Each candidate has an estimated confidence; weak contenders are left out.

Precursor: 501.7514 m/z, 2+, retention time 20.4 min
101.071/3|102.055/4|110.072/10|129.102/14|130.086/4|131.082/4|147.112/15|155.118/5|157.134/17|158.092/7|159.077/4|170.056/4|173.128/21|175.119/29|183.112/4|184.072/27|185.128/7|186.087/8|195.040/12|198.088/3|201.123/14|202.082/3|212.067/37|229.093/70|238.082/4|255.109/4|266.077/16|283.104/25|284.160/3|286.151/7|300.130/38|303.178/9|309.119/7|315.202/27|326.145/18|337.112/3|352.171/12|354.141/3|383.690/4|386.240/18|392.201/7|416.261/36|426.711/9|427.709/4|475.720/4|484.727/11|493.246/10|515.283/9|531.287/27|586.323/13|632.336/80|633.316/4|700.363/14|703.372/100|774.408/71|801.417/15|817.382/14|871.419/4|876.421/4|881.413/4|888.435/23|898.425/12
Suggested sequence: NNAATDIQR (almost certain, 99%)
Modified residues: none
Precursor mass error: -0.8 ppm
Backbone bonds with an ion: 7 of 8
Source protein: Myosin H (BN1205_103120, B9PP83)
Taxon: Toxoplasma gondii
Residues the ladder does not order: none
Ion assignments: 175.119 -> y1, 303.178 -> y2, 416.261 -> y3, 531.287 -> y4, 632.336 -> y5, 703.372 -> y6, 774.408 -> y7, 229.093 -> b2, 300.130 -> b3, 158.092 -> y1-NH3, 286.151 -> y2-NH3, 871.419 -> y8-NH3, 212.067 -> b2-NH3, 283.104 -> b3-NH3, 354.141 -> b4-NH3, 186.087 -> int(NA), 101.071 -> Imm-Q

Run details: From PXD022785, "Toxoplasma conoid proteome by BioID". The sample is from Toxoplasma gondii RH. The sample: strain: RH Δku80 TATi; material: tachyzoites; treatment: biotin; dose: 150 µM; time: 24 h; medium: ED1 medium in human foreskin fibroblasts; extract: streptavidin pulldown. Proteolytic enzyme: trypsin. Instrument = Q Exactive.